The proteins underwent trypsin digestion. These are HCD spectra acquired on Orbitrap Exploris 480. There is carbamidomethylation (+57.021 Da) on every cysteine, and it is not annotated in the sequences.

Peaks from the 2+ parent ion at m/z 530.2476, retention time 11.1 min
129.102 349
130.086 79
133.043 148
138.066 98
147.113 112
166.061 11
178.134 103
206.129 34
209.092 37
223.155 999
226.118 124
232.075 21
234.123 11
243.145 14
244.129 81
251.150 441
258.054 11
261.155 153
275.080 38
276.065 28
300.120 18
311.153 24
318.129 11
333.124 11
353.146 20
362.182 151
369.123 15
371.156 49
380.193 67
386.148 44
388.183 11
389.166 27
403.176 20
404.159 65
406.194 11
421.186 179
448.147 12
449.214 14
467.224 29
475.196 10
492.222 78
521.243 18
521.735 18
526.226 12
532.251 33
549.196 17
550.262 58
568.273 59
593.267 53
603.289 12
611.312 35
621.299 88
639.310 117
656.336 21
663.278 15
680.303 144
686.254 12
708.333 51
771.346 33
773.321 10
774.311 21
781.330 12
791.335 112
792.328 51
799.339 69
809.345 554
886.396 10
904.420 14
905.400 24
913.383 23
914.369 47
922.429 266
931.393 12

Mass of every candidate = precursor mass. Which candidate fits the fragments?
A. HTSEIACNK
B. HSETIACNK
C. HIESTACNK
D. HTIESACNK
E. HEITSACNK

C, HIESTACNK. How many b and y ions match? 9 for A, 9 for B, 15 for C, 9 for D and 11 for E.

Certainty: 99%
Assigned peaks: 129.102 y1-18; 130.086 y1-17; 133.043 C(cam) immonium; 147.113 y1; 223.155 a2; 232.075 int. AC; 243.145 y2-18; 244.129 y2-17; 251.150 b2; 261.155 y2; 275.080 int. CN; 300.120 int. EST-18; 311.153 b6-18^2+; 318.129 int. EST; 333.124 int. TAC; 362.182 b3-18; 380.193 b3; 389.166 int. ESTA; 403.176 y3-18; 404.159 y3-17; 421.186 y3; 449.214 b4-18; 467.224 b4; 475.196 y4-17; 492.222 y4; 521.243 precursor-18^2+; 521.735 precursor-17^2+; 550.262 b5-18; 568.273 b5; 593.267 y5; 611.312 a6; 621.299 b6-18; 639.310 b6; 663.278 y6-17; 680.303 y6; 771.346 a7; 781.330 b7-18; 791.335 y7-18; 799.339 b7; 809.345 y7; 904.420 y8-18; 905.400 y8-17; 913.383 b8; 922.429 y8